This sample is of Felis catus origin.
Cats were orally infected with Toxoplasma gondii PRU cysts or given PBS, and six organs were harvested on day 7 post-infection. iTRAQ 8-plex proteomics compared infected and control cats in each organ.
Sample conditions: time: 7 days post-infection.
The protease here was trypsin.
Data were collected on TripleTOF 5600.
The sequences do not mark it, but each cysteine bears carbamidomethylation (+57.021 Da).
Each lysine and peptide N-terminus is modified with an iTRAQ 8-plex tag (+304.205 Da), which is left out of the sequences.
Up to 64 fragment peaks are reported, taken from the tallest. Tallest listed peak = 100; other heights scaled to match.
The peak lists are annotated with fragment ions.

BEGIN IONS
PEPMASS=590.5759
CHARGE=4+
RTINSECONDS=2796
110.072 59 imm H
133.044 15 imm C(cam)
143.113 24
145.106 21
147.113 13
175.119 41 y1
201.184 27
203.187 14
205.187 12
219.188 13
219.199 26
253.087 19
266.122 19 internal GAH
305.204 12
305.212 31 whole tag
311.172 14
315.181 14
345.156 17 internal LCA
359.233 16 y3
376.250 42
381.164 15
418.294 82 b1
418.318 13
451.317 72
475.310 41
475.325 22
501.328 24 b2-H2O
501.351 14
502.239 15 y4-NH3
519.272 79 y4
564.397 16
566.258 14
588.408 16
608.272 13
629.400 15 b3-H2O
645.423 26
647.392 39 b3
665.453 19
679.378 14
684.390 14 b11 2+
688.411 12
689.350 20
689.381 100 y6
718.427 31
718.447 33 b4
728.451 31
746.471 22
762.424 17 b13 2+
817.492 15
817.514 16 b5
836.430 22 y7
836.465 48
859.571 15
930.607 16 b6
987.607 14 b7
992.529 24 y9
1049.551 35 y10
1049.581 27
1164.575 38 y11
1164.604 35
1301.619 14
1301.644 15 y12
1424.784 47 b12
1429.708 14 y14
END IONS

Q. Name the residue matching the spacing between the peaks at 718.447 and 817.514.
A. Measured gap 99.067 versus residue mass 99.068: a match to valine (V).

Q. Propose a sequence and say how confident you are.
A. ITQAVLGAHDGGVFGLCALR
Assignment confidence: near certain, 99%
Other contenders: none

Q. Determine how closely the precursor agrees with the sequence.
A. Expected m/z 590.5769; deviation -1.7 ppm.

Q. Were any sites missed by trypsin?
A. No.